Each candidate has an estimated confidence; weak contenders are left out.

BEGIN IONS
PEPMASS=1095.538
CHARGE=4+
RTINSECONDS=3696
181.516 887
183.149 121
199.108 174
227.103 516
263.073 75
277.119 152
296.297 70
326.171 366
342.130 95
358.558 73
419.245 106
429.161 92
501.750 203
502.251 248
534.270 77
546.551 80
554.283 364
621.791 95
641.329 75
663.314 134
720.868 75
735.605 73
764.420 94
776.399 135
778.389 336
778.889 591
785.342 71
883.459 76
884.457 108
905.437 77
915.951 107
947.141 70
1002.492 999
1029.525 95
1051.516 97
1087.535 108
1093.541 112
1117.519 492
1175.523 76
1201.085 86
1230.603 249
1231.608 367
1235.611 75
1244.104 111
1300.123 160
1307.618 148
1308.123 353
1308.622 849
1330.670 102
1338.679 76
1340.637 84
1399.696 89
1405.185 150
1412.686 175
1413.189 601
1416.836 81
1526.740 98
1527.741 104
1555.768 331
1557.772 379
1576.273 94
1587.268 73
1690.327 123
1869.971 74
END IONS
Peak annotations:
y8: 1002.492
b22^2+ iso2: 1308.622
y13^2+ iso1: 778.889
y9: 1117.519
y10 iso1: 1231.608
int. PEV: 326.171
int. PEVLD: 554.283
b22^2+ iso1: 1308.123
y13^2+: 778.389
y13: 1555.768
y10: 1230.603
y8^2+ iso1: 502.251
y8^2+: 501.750
b24^2+: 1412.686
b2: 277.119
b22^2+: 1307.618
y6: 776.399
y5: 663.314
b18^2+: 1093.541
y3: 419.245
int. EPD: 342.130
int. EPDS: 429.161
b11: 1340.637
y4: 534.270
y7: 905.437
y15^2+: 883.459
Sequences that fit: {"FEIKEYDTNTVVYQVAREPDSEPLPEVLDPEIEDMIR": "90%"}
Mods: none
Monoisotopic mass: 4378.1203 Da
Share of listed intensity explained: 56%
Bond coverage: 13 of 36
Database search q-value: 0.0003
Observed mass: 4378.123 Da

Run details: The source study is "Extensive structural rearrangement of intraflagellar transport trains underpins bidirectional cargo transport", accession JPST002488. Organism: Chlamydomonas reinhardtii. Recorded for this sample: strain: CC-4422 (dhc1b-3, mt+); genotype: dhc1b-3 temperature-sensitive dynein-2 heavy chain mutant; material: cilia; treatment: 34 °C for 10 hours, in situ DSSO cross-linking; medium: Tris-acetate-phosphate (TAP); extract: DSSO cross-linked peptides, size exclusion chromatography fraction; fraction: SEC B2. Proteins were proteolysed with trypsin. Measured on Orbitrap Eclipse.